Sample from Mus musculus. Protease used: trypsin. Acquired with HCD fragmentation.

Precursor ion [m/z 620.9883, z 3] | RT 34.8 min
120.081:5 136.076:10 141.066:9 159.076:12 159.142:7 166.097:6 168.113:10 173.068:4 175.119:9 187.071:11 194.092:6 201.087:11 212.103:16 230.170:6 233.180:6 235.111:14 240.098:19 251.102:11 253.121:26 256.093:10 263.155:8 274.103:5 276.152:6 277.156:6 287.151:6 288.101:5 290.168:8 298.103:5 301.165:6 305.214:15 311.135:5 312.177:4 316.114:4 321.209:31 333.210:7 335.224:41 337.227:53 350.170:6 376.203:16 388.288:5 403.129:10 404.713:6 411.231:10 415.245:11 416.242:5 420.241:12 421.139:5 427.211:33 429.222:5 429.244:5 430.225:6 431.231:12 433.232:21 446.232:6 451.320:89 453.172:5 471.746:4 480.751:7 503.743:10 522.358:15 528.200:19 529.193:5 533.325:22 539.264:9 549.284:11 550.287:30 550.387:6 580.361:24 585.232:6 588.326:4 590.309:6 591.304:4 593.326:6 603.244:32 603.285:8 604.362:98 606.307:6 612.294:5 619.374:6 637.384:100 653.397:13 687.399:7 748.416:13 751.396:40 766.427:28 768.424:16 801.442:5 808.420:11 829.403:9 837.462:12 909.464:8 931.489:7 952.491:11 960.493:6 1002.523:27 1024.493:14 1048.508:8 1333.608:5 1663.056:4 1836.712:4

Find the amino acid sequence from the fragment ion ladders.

From precursor m/z 620.9883 and charge 3+, the neutral mass comes to 1859.943 Da.

y series, C-terminal end first, starting from the mass of water plus a proton (19.018):
y1 451.320: +432.302 = K(+304.21)
y2 580.361: +129.041 = E
y3 637.384: +57.023 = G
y4 766.427: +129.043 = E
y5 837.462: +71.035 = A
y6 952.491: +115.029 = D
The whole peptide (MH+) lies 908.46 above the last y ion, matching an unassigned stretch

b fragments, read from the N-terminus, starting with one proton (1.007):
b1 420.241: +419.234 = D with the terminal +304.21
b2 533.325: +113.084 = L/I
b3 604.362: +71.037 = A
b4 751.396: +147.034 = M(+15.99)
b5 808.420: +57.024 = G
b6 909.464: +101.044 = T
b7 1024.493: +115.029 = D

So the match is [TMTpro]-DLAM[Oxidation]GTDAEGEK[TMTpro], and its mass works out to 1859.943 Da. The ladders do not distinguish L from I.

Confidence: 0.99
Peak identities:
451.320,y1
580.361,y2
637.384,y3
766.427,y4
837.462,y5
952.491,y6
420.241,b1
533.325,b2
604.362,b3
751.396,b4
808.420,b5
909.464,b6
1024.493,b7
619.374,y3-H2O
748.416,y4-H2O
687.399,b4-CH4SO
960.493,b7-CH4SO
256.093,int. GTD-H2O
274.103,int. GTD
298.103,int. DAE-H2O
316.114,int. DAE
421.139,int. M[Oxidation]GTD
305.214,cleaved tag